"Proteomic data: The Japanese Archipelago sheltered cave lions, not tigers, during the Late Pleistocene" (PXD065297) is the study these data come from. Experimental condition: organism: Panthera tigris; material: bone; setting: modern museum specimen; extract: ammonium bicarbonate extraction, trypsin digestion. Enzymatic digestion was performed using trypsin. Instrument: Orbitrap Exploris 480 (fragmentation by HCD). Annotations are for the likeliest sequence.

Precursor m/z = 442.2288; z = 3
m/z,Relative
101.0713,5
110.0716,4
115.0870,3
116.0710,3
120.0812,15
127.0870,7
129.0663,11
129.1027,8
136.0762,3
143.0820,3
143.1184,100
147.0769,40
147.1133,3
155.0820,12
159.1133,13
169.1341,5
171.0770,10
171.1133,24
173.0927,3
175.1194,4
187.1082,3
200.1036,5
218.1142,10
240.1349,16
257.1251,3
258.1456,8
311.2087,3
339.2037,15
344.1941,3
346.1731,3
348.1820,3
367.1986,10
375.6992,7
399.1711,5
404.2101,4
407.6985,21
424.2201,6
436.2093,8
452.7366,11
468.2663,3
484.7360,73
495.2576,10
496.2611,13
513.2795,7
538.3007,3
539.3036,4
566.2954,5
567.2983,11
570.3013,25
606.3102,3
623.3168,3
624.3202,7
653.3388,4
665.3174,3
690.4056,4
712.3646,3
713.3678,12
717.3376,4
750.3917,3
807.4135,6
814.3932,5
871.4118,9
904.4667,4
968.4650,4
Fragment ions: {"y1 +R": 175.12, "y5": 513.28, "y6 +G": 570.30, "y7 +M[+15.9949]": 717.34, "y8 +P": 814.39, "y8++": 407.70, "y9 +G": 871.41, "y9++": 436.21, "y10 +P": 968.47, "y10++": 484.74, "b2 +GI": 171.11, "b3 +S": 258.15, "y4-NH3++": 200.10, "y7-CH4SO": 653.34, "y8-CH4SO": 750.39, "y8-CH4SO++": 375.70, "y9-CH4SO": 807.41, "y9-CH4SO++": 404.21, "y10-CH4SO": 904.47, "y10-CH4SO++": 452.74, "b3-H2O": 240.13, "b4-H2O": 339.20, "a2": 143.12, "PG-CO internal": 127.09, "PG internal": 155.08, "SV-CO internal": 159.11, "SV internal": 187.11, "PGPM[+15.9949] internal": 399.17}
Ranking:
1) GISVPGPM[+15.9949]GPSGPR (95%)
Mods: oxidation on M8 | Explained intensity: 63% | Cleavages seen: 9 of 13 | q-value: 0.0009 | Precursor neutral mass: 1323.665 Da